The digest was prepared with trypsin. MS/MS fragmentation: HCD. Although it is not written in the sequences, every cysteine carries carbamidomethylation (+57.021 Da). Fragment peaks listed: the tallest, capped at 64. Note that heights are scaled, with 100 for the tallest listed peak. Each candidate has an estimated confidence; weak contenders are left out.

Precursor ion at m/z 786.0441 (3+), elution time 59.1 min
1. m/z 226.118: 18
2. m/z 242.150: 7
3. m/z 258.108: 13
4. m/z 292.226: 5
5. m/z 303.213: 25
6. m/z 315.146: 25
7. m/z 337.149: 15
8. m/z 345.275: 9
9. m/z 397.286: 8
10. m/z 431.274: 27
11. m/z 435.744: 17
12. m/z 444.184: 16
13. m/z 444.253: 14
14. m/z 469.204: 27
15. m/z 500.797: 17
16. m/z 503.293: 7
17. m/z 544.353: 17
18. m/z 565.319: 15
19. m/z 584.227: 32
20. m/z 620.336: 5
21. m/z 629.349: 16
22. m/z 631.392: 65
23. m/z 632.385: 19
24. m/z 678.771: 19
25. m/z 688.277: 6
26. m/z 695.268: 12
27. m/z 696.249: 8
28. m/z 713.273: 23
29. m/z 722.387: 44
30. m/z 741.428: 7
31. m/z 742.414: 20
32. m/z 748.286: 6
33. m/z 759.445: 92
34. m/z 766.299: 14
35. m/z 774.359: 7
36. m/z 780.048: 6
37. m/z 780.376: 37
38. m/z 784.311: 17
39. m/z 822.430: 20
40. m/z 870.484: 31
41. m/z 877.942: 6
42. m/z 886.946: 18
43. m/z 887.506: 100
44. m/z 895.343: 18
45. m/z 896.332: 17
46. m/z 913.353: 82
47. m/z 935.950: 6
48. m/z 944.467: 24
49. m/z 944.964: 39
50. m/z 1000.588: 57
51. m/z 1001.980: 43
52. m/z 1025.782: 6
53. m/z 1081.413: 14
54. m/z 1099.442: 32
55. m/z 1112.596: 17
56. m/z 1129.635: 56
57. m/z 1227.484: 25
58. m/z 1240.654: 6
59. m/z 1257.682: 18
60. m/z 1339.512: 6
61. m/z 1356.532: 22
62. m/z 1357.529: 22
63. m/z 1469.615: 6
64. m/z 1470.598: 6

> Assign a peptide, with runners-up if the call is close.
1. [-17.0265]-QNKDDEAEWQELQQSIQRK [99%]

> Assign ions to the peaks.
y2 = 303.213; y3 = 431.274; y4 = 544.353; y5 = 631.392; y6 = 759.445; y7 = 887.506; y7^2 = 444.253; y8 = 1000.588; y8^2 = 500.797; y9 = 1129.635; y9^2 = 565.319; y10 = 1257.682; y10^2 = 629.349; y11^2 = 722.387; y13^2 = 822.430; y14^2 = 886.946; y15^2 = 944.467; y16^2 = 1001.980; b4 = 469.204; b5 = 584.227; b6 = 713.273; b7 = 784.311; b8 = 913.353; b9 = 1099.442; b10 = 1227.484; b11 = 1356.532; b11^2 = 678.771; b12 = 1469.615; y6-18 = 741.428; y6-17 = 742.414; y7-17 = 870.484; y7-17^2 = 435.744; y9-17 = 1112.596; y10-17 = 1240.654; y10-18^2 = 620.336; y14-18^2 = 877.942; y15-17^2 = 935.950; b3-17 = 337.149; b6-18 = 695.268; b6-17 = 696.249; b7-18 = 766.299; b8-18 = 895.343; b8-17 = 896.332; b9-18 = 1081.413; b11-17 = 1339.512; parent-18^3 = 780.048; parent-17^3 = 780.376; int. LQ = 242.150; int. QE = 258.108; int. WQ = 315.146; int. EWQ = 444.184; y15^2 iso1 = 944.964; b11 iso1 = 1357.529

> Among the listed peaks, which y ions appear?
y2, y3, y4, y5, y6, y7, y8, y9, y10, y11, y13, y14, y15 and y16.